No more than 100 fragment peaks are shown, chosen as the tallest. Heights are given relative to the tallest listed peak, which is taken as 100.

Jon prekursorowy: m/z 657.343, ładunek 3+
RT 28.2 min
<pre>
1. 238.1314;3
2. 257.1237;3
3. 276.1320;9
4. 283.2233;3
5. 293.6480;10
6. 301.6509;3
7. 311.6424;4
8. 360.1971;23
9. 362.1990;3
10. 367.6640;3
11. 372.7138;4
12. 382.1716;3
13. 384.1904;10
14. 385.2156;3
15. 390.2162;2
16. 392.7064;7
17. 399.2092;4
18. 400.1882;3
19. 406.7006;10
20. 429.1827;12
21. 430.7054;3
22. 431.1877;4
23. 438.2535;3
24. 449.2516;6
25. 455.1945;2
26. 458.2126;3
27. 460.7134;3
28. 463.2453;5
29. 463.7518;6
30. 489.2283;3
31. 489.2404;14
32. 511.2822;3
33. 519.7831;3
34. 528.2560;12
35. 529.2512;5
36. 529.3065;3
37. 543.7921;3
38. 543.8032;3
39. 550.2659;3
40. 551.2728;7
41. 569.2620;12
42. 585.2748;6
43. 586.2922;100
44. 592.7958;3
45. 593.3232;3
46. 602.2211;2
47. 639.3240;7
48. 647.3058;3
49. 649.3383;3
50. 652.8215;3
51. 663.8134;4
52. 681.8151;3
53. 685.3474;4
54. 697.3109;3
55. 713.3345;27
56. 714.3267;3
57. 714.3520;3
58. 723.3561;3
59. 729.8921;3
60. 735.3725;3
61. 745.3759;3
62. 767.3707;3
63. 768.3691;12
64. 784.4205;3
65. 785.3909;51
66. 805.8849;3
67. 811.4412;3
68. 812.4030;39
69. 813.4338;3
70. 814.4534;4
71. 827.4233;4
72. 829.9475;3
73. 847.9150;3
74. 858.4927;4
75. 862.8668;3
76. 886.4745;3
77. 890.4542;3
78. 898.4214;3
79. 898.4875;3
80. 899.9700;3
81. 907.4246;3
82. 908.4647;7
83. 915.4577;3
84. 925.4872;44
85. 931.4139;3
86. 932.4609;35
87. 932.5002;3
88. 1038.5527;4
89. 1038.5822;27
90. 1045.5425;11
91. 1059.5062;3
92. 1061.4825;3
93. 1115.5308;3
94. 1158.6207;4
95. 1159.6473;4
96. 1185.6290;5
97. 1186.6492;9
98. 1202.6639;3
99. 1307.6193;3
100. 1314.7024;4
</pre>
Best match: YQHVGQVLLFQAPEAGGR
Probability: 99%
Runners-up: n/a
PTMs: none | Theoretical neutral mass: 1969.0170 Da | Share of listed intensity explained: 68% | Cleavages seen: 11 of 17 | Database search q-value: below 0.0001 | Species: Mus musculus
Fragment assignments:
int FQ: 276.1320
y6++: 293.6480
y4: 360.1971
y8-H2O++: 384.1904
b7++: 406.7006
b3: 429.1827
y9-NH3++: 458.2126
b8++: 463.2453
y5: 489.2404
b9-NH3++: 511.2822
b9++: 519.7831
b4: 528.2560
y6-NH3: 569.2620
b5: 585.2748
y6: 586.2922
b10++: 593.3232
y7-H2O: 639.3240
b6: 713.3345
y8-H2O: 767.3707
y8-NH3: 768.3691
y8: 785.3909
b7: 812.4030
b8-NH3: 908.4647
b8: 925.4872
y9: 932.4609
b9: 1038.5822
y10: 1045.5425
y11: 1158.6207
b10: 1185.6290

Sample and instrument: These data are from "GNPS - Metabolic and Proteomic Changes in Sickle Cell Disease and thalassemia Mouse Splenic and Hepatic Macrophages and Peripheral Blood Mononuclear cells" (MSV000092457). Biological source: Mus musculus. Sample details: material: spleen macrophages; health: beta-thalassemia; genotype: Hbbth3/+ (heterozygous beta1/beta2 globin deletion). The peptides result from digestion with trypsin. The instrument used was timsTOF Pro 2.